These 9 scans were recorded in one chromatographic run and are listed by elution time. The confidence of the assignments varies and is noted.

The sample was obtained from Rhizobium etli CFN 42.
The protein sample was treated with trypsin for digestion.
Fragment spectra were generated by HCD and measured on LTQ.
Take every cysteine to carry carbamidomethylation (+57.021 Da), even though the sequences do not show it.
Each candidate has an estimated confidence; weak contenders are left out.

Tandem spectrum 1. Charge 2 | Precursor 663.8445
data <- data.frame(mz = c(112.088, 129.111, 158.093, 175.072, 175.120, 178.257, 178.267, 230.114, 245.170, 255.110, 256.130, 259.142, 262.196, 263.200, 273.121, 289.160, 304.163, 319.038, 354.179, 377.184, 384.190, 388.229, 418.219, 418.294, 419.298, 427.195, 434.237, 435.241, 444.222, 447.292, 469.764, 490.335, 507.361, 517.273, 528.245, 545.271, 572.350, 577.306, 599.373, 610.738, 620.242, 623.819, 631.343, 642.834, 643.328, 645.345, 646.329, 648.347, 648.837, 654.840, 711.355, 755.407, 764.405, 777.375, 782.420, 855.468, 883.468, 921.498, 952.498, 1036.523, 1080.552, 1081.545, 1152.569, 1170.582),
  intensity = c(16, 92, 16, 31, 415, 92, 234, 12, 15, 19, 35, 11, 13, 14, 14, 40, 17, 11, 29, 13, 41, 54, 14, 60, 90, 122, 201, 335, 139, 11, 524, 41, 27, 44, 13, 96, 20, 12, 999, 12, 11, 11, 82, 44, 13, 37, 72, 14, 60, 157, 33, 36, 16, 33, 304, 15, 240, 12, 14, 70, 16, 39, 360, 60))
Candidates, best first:
* SSVDRPLQPGDR - 95%
Mods: none
Matched intensity: 47%
Protein: Hypothetical conserved protein (RHE_PF00557, Q2JY91)
Annotated peaks: 112.088 [imm(R-NH3)], 158.093 [y1-NH3], 175.072 [b2], 175.120 [y1], 256.130 [b3-H2O], 273.121 [y2-NH3], 427.195 [y4-NH3], 444.222 [y4], 469.764 [y8^2], 517.273 [a5], 528.245 [b5-NH3], 545.271 [b5], 654.840 [p-H2O^2], 755.407 [b7], 764.405 [y7-H2O], 782.420 [y7], 855.468 [a8], 883.468 [b8], 921.498 [y8-NH3], 1036.523 [y9-NH3], 1152.569 [b11]

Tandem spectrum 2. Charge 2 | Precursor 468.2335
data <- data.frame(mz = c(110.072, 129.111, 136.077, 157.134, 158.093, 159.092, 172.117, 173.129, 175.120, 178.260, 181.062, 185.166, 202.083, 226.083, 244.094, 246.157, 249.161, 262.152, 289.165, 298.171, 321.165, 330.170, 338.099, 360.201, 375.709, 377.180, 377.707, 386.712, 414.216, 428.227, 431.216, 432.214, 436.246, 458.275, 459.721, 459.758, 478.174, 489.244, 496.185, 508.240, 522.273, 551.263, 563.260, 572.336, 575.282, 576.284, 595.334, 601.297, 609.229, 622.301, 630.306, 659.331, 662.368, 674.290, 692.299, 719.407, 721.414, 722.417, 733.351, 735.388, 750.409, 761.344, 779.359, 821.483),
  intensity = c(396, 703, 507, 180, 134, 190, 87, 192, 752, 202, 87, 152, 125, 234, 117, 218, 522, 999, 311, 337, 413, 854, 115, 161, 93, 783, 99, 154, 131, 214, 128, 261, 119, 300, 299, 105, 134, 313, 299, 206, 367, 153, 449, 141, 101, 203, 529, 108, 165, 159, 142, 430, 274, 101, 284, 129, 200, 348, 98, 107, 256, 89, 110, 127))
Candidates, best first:
* RGVDMAMR - 60%
Annotated peaks: 158.093 [y1-NH3], 175.120 [y1], 428.227 [b4], 459.721 [p-NH3^2], 508.240 [y4], 630.306 [b6], 733.351 [a7], 761.344 [b7], 779.359 [y7]

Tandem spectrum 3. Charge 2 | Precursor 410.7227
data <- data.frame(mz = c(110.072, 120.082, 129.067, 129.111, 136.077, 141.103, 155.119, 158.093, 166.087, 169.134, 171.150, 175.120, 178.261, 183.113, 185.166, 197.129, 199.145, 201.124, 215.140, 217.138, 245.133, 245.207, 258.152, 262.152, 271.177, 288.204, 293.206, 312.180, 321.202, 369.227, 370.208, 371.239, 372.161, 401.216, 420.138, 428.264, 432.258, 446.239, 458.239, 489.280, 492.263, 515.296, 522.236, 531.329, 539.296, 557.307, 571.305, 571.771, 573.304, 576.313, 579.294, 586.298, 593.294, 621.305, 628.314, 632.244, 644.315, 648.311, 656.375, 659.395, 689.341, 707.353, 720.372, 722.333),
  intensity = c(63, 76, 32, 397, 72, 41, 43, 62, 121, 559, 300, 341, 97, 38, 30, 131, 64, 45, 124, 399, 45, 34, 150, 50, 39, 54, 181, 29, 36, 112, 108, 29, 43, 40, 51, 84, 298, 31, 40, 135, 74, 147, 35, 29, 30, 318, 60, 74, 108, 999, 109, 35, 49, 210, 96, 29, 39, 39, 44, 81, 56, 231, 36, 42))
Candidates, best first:
* LMSGGSLR - 95%
Mods: none
Matched intensity: 36%
Protein: Salicylate hydroxylase protein (nah, Q2K900)
Annotated peaks: 158.093 [y1-NH3], 175.120 [y1], 217.138 [a2], 245.133 [b2], 271.177 [y2-NH3], 288.204 [y2], 432.258 [y4], 489.280 [y5], 576.313 [y6], 628.314 [b7-H2O], 689.341 [y7-H2O], 707.353 [y7]

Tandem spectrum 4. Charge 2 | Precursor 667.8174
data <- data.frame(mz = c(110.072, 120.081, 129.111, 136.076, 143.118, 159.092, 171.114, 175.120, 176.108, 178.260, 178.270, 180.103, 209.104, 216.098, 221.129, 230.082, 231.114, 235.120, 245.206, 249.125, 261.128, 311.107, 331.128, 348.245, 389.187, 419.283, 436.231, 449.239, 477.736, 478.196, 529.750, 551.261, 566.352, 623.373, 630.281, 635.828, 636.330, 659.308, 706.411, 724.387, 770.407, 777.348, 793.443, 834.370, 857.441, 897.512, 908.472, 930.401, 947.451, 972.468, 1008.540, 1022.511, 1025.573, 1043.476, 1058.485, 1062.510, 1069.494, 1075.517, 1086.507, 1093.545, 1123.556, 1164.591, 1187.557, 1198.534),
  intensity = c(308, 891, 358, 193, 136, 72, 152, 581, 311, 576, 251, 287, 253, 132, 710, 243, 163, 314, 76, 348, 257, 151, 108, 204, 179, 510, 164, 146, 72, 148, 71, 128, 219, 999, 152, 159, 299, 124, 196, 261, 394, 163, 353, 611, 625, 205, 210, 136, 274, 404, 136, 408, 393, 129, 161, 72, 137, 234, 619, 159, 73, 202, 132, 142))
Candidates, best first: unknown

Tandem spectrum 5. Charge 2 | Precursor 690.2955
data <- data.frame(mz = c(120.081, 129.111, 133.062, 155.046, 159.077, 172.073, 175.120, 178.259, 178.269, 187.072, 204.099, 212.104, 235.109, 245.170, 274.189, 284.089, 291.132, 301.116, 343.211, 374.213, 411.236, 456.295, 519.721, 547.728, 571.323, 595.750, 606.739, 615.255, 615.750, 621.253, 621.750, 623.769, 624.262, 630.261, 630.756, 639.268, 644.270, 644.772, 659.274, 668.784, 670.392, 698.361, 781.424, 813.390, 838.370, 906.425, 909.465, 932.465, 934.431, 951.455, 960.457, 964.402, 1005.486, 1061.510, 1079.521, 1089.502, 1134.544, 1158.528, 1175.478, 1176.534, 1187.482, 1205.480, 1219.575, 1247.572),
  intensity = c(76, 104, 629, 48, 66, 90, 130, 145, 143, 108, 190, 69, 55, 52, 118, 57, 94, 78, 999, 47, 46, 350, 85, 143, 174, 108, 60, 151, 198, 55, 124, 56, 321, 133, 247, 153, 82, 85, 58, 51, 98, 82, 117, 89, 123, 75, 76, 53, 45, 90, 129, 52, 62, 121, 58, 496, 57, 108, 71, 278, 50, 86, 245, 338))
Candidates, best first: no confident match
Part of the spectrum fits: GNEQLRDFESAN (2+), giving 133.062 [y1], 172.073 [b2], 204.099 [y2], 291.132 [y3], 301.116 [b3], 698.361 [b6], 813.390 [b7], 838.370 [y7], 951.455 [y8], 960.457 [b8], 1089.502 [b9], 1176.534 [b10], 1247.572 [b11]

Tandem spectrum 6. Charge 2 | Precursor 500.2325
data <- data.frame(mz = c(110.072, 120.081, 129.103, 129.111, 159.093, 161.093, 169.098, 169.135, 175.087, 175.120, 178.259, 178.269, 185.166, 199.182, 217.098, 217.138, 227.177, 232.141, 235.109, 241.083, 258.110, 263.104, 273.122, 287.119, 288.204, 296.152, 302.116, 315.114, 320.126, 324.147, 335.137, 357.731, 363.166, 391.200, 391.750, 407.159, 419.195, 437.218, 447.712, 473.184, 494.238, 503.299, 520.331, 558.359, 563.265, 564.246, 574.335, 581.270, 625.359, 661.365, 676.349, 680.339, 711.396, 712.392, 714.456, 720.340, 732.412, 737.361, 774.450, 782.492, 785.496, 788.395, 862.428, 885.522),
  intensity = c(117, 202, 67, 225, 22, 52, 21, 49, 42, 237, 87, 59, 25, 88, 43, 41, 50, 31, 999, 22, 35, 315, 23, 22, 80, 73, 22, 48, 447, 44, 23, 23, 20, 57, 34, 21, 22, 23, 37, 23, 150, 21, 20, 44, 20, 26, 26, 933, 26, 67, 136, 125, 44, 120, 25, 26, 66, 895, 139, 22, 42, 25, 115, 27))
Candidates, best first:
* DFGVSGFDR - 95%
Mods: none
Matched intensity: 65%
Protein: Probable SAM-dependent methyltransferase protein (RHE_CH02867, Q2K6A1)
Annotated peaks: 120.081 [imm(F)], 175.120 [y1], 235.109 [a2], 263.104 [b2], 273.122 [y2-NH3], 302.116 [b3-H2O], 320.126 [b3], 391.200 [a4], 407.159 [internal SGFD], 419.195 [b4], 437.218 [y3], 494.238 [y4], 563.265 [y5-H2O], 564.246 [y5-NH3], 581.270 [y5], 680.339 [y6], 720.340 [y7-NH3], 737.361 [y7]

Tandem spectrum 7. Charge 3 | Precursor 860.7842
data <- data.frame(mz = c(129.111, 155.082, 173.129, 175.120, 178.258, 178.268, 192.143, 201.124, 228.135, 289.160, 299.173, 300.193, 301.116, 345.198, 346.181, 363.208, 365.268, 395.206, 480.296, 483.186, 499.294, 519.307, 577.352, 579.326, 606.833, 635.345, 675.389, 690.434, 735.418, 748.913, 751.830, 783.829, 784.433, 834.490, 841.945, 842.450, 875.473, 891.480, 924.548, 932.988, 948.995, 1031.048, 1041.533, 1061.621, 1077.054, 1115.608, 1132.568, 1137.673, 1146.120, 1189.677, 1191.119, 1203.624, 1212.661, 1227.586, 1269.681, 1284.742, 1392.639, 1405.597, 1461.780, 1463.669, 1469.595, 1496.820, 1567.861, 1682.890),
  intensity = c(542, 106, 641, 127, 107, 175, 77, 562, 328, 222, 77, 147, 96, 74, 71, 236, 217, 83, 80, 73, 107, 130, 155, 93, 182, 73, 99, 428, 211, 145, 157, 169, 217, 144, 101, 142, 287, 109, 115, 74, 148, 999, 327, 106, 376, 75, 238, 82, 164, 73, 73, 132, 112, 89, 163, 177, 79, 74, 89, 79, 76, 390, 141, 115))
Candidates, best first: not identified
Part of the spectrum fits: VCNGTQNLVGVAIGYR (2+), giving 175.120 [y1], 395.206 [y3], 579.326 [y5], 735.418 [y7], 1189.677 [y11], 1461.780 [y14]

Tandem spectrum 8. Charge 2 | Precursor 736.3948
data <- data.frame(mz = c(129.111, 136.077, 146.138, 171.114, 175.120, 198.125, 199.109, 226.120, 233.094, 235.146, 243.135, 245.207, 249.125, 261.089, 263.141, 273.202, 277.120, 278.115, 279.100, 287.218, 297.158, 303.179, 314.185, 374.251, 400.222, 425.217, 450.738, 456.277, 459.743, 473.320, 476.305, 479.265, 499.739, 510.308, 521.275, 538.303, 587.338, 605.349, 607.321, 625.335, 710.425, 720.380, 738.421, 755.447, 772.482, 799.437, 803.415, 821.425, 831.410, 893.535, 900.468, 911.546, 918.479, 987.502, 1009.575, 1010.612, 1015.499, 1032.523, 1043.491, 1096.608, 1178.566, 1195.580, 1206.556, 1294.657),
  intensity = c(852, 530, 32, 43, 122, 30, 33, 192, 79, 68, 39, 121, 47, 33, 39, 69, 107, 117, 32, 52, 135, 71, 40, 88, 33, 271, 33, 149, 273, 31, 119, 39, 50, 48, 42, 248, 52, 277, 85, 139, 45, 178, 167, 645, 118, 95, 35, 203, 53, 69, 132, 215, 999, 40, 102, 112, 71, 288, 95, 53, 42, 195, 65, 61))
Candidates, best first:
* FEVSPLPLVGEER - 55%
Annotated peaks: 175.120 [y1], 249.125 [a2], 277.120 [b2], 400.222 [y7^2], 799.437 [y7], 1009.575 [y9], 1096.608 [y10]

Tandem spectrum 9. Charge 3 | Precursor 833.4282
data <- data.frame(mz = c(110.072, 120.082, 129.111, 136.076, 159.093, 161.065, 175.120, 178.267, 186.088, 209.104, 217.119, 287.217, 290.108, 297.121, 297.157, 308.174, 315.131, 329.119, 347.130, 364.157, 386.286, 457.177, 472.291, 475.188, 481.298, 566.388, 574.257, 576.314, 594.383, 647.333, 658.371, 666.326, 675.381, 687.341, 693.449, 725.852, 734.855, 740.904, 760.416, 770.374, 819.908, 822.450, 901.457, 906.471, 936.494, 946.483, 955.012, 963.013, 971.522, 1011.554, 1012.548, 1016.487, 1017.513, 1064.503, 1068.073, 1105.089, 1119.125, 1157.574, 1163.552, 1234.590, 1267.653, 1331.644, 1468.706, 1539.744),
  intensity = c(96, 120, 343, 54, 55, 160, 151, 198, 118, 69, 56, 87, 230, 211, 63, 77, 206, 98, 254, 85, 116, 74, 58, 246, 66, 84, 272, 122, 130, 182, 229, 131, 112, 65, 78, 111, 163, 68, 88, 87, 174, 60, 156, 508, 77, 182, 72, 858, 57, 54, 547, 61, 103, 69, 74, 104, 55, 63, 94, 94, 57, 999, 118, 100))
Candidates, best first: unidentified